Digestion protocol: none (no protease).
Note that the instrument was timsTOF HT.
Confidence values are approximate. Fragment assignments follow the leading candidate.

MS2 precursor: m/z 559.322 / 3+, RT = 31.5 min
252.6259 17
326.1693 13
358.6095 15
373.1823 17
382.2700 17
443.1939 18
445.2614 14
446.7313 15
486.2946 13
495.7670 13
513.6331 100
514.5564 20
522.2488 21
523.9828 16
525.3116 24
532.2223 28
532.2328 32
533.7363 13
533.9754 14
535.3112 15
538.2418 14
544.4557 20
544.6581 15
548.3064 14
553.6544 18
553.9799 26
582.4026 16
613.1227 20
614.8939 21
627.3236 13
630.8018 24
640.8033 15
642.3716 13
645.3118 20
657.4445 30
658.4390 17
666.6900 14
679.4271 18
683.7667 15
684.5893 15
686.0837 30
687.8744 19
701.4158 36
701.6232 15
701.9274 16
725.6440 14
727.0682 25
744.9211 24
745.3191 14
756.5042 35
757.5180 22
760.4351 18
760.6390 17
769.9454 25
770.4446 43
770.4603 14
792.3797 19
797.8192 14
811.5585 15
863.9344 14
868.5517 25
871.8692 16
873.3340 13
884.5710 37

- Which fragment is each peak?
  657.4445	y6
756.5042	y7 +V
884.5710	y8 +Q
701.4158	y12^2+
769.9454	y13^2+ +H
513.6331	y13^3+
532.2223	b4
645.3118	b5 +L
792.3797	b6 +F
687.8744	b11^2+
770.4446	y13^2+ M+1

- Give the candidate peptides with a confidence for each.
  * HHEQLFQVARKLLG	99%